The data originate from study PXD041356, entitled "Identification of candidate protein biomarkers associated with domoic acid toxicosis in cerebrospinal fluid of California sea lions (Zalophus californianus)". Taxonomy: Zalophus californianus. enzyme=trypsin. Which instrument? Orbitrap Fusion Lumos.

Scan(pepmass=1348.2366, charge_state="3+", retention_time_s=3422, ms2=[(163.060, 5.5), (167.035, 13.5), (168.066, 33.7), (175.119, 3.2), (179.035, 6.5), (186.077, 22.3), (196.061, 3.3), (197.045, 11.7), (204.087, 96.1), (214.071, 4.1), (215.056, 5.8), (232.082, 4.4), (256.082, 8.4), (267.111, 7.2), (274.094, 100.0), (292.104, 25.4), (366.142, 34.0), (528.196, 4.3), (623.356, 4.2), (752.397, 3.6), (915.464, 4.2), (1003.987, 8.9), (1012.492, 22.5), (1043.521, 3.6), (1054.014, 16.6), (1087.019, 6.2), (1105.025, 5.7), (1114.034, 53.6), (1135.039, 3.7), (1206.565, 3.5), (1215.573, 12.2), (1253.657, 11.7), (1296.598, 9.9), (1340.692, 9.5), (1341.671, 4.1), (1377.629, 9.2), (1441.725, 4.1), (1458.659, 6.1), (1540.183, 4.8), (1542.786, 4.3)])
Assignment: HEN[Glycan:HexNAc3Hex6Fuc1NeuAc1]TTTSPIQYEFSLTR
Confidence: 90%
Chemical formula: C165H260N28O88
Monoisotopic mass: 4041.6731 Da
Error: +3.7 ppm
Matched intensity: 81%
Cleavages seen: 10 of 16
Source protein: Thy-1 membrane glycoprotein (THY1, A0A6J2BSW6)
Protein's organism: Zalophus californianus
Neutral mass: 4041.688 Da
Order not shown by the fragments: H1-E2, N3-T4, P8-I9, F13-T16
Annotated peaks: 168.066 oxonium HexNAc-2H2O, 175.119 y1, 186.077 oxonium HexNAc-H2O, 204.087 oxonium HexNAc, 267.111 b2, 274.094 oxonium NeuAc-H2O, 292.104 oxonium NeuAc, 366.142 oxonium HexHexNAc, 528.196 oxonium Hex2HexNAc, 623.356 y5, 752.397 y6, 915.464 y7, 1012.492 Y0^2, 1043.521 y8, 1114.034 Y1^2, 1215.573 Y2^2, 1253.657 y10, 1296.598 Y3^2, 1340.692 y11, 1377.629 Y4^2, 1441.725 y12, 1458.659 Y5^2, 1542.786 y13